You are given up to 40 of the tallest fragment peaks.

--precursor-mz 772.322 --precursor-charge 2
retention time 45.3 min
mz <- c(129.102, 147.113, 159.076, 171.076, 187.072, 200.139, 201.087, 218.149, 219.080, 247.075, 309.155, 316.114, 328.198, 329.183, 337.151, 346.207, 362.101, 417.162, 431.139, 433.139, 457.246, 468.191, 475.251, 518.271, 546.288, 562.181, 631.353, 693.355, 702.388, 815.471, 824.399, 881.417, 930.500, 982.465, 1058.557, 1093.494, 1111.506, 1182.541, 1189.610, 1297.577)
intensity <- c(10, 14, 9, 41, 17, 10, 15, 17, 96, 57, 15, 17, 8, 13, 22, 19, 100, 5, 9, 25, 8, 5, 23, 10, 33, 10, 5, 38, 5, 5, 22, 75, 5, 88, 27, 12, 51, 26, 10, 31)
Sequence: DMDAETGMFAEQAK
Conf.: 99%
Molecular formula: C63H98N16O25S2; Backbone bonds with an ion: 12 of 13; From protein: Endolytic murein transglycosylase (mltG, A1B643); Organism: Paracoccus denitrificans; Neutral mass: 1542.629 Da; Residues the ladder does not order: D1-M2
Fragment assignments: 147.113: y1, 218.149: y2, 346.207: y3, 475.251: y4, 546.288: y5, 693.355: y6, 824.399: y7, 881.417: y8, 982.465: y9, 1111.506: y10, 1182.541: y11, 1297.577: y12, 247.075: b2, 362.101: b3, 433.139: b4, 562.181: b5, 129.102: y1-H2O, 200.139: y2-H2O, 328.198: y3-H2O, 329.183: y3-NH3, 1093.494: y10-H2O, 219.080: a2, 159.076: internal-TG, 187.072: internal-DA, 201.087: internal-AE, 316.114: internal-DAE, 417.162: internal-DAET
Apparently also in the isolation window: EPGAMGADIAIGSAQR (2+, m/z 772.38): 518.271: y5, 631.353: y6, 702.388: y7, 815.471: y8, 930.500: y9, 1058.557: y11

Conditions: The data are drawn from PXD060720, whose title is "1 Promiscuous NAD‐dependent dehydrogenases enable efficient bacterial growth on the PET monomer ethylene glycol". Taxon: Paracoccus denitrificans SD1. Digestion enzyme: trypsin. Instrument = Orbitrap Exploris 480; fragmentation = HCD.